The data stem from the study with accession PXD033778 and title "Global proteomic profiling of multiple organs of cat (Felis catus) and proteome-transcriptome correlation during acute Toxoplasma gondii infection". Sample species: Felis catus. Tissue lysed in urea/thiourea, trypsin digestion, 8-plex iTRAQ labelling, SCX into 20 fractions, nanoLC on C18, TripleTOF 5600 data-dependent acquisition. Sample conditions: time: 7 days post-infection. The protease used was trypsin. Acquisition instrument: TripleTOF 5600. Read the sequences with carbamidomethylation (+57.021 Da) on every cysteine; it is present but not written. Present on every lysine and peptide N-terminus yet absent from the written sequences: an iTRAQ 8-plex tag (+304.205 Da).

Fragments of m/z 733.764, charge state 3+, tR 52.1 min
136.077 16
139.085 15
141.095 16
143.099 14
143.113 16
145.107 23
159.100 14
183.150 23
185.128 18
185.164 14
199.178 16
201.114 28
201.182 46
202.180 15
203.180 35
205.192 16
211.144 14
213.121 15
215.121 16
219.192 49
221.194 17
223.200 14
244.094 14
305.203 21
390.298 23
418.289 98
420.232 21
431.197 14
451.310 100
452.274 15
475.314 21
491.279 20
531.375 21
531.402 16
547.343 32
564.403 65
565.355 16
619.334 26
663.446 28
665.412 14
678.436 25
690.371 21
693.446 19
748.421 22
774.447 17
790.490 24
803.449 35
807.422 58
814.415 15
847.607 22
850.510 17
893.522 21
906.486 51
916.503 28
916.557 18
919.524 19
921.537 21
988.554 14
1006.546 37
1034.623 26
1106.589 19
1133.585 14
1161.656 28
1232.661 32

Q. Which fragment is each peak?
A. 451.31 (y1 +K); 565.36 (y2 +N); 420.23 (b1 +D); 491.28 (b2 +A); 619.33 (b3 +Q); 690.37 (b4 +A); 803.45 (b5 +L); 916.56 (b6 +L); 136.08 (imm Y)

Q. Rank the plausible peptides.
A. DAQALLLLYDITNK (confidence 98%)